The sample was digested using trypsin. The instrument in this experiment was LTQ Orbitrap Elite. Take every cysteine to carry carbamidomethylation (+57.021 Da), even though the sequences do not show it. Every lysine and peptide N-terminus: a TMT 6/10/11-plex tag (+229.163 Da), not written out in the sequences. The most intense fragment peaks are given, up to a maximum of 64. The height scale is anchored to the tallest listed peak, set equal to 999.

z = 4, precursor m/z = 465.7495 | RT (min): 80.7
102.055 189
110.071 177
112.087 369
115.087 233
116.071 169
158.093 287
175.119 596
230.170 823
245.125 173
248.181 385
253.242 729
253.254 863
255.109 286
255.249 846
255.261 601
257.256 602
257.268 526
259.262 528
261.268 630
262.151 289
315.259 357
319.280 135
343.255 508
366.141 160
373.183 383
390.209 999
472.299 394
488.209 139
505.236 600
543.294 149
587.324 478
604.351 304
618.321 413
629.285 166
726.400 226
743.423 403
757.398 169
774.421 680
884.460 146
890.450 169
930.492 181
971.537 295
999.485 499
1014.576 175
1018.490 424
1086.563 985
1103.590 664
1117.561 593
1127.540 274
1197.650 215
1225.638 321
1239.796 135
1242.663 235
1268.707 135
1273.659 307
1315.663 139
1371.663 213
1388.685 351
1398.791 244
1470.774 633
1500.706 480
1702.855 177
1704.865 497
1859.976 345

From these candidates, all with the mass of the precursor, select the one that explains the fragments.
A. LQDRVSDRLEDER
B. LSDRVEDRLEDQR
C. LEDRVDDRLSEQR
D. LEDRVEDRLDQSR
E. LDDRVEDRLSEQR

D = LEDRVEDRLDQSR. Per candidate, the matched b and y ions number 2 for A, 3 for B, 9 for C, 18 for D and 2 for E.

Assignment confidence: high, 90%
Annotation: 102.055: imm(E), 112.087: imm(R-NH3), 158.093: y1-NH3, 175.119: y1, 230.170: tag ion, 245.125: y2-NH3, 262.151: y2, 315.259: a1, 343.255: b1, 373.183: y3-NH3, 390.209: y3, 472.299: b2, 488.209: y4-NH3, 505.236: y4, 587.324: b3, 618.321: y5, 726.400: b4-NH3, 743.423: b4, 757.398: y6-NH3, 774.421: y6, 930.492: precursor^2+, 971.537: b6, 1018.490: y8, 1086.563: b7, 1117.561: y9, 1225.638: b8-NH3, 1242.663: b8, 1273.659: y10, 1371.663: y11-NH3, 1388.685: y11, 1470.774: b10, 1500.706: y12-NH3, 1859.976: precursor